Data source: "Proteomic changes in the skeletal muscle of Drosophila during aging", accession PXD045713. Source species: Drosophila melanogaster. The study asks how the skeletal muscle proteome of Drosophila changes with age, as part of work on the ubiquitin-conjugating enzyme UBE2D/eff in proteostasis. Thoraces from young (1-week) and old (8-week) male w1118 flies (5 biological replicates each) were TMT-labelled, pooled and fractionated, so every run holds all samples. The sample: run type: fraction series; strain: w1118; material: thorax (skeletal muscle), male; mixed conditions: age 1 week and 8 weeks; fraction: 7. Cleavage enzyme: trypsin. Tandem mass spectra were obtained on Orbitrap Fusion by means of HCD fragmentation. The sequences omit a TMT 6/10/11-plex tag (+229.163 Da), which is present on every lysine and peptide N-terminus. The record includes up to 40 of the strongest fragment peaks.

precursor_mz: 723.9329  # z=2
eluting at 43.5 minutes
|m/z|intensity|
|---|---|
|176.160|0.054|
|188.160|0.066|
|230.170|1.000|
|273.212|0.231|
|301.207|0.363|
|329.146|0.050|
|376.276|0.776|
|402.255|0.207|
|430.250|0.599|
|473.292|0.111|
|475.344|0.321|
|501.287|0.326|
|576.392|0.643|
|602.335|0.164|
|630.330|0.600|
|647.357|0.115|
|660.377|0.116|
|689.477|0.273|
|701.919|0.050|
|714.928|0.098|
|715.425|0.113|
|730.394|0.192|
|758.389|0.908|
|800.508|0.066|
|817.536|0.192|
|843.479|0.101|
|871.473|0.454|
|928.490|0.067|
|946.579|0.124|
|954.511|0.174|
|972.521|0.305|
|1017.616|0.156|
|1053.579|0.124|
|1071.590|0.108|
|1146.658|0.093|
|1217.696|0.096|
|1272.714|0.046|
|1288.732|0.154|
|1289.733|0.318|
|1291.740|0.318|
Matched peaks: y1+ +K (376.28), y2+ +V (475.34), y3+ +T (576.39), y4+ +I (689.48), y5+ +Q (817.54), y6+ +E (946.58), y7+ +A (1017.62), y8+ +E (1146.66), b1+ +A (301.21), b2+ +E (430.25), b3+ +A (501.29), b4+ +E (630.33), b5+ +Q (758.39), b6+ +I (871.47), b7+ +T (972.52), b8+ +V (1071.59), y5-NH3+ (800.51), b7-H2O+ (954.51), b8-H2O+ (1053.58), a1+ (273.21), a2+ (402.26), a3+ (473.29), a4+ (602.34), a5+ (730.39), a6+ (843.48), p-H2O++ (714.93), p-NH3++ (715.43), int AEQ (329.15), cleaved tag (230.17)
Candidate: AEAEQITVK
Assignment confidence: 0.99
Close rivals: none in contention
Modifications: only the fixed ones; Calculated mass: 1445.8495 Da; Precursor error: +1.2 ppm; Backbone bonds with an ion: 8 of 8; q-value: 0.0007; From protein: Cytochrome c1, heme protein, mitochondrial (Cyt-c1, Q9VRL0); Taxon: Drosophila melanogaster; Neutral mass: 1445.851 Da; Residues the ladder does not order: none